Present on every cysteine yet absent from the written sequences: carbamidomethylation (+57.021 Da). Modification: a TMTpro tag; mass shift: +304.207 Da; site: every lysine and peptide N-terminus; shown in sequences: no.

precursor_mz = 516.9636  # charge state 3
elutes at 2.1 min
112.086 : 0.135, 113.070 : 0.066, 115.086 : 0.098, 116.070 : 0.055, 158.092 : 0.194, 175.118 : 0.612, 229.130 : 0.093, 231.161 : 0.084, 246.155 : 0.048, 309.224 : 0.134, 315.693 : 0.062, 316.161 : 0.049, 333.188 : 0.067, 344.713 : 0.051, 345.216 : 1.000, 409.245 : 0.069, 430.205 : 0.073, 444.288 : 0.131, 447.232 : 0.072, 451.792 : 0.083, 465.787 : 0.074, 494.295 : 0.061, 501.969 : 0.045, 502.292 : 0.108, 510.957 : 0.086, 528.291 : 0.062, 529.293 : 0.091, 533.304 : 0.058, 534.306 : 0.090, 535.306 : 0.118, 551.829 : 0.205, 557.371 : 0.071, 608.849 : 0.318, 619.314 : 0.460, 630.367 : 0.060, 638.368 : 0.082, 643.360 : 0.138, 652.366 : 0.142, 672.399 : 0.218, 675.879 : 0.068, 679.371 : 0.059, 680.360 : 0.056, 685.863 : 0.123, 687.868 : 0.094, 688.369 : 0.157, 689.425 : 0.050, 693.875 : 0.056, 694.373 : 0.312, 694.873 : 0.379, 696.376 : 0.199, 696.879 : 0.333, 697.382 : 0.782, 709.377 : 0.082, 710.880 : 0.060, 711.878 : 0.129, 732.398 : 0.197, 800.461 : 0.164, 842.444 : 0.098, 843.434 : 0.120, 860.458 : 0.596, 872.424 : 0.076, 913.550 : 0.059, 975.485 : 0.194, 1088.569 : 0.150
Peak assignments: y1 175.118 | y2 246.155 | y3 333.188 | y4 447.232 | y6 619.314 | y7 732.398 | y8 860.458 | y9 975.485 | y10 1088.569 | b1^2 231.161 | b3 689.425 | b3^2 345.216 | b4^2 409.245 | b5^2 465.787 | b7^2 551.829 | b8^2 608.849 | b9^2 652.366 | y1-NH3 158.092 | y2-NH3 229.130 | y3-NH3 316.161 | y4-NH3 430.205 | y8-H2O 842.444 | y8-NH3 843.434 | b2-NH3 557.371 | b3-NH3 672.399 | b4-NH3 800.461 | b9-H2O^2 643.360 | b10-NH3^2 679.371 | precursor-H2O^3 510.957 | imm. R-NH3 112.086
Hits:
1. RLDQLTANSAR (confident, 99%)
PTMs: only the fixed ones; Chemical formula: C58[13C]7H114N20[15N]2O21; Bonds covered: 9 of 10; From protein: Glial fibrillary acidic protein (GFAP, P14136); Position in protein: 126-136; Taxon: Homo sapiens; Measured neutral mass: 1547.869 Da; Termini: one end was not made by the enzyme; Residues whose order the peaks leave open: T6-A7

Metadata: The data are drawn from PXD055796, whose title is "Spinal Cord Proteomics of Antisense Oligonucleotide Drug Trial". The material is from Homo sapiens. The digestion used trypsin. Measured on Orbitrap Astral (HCD).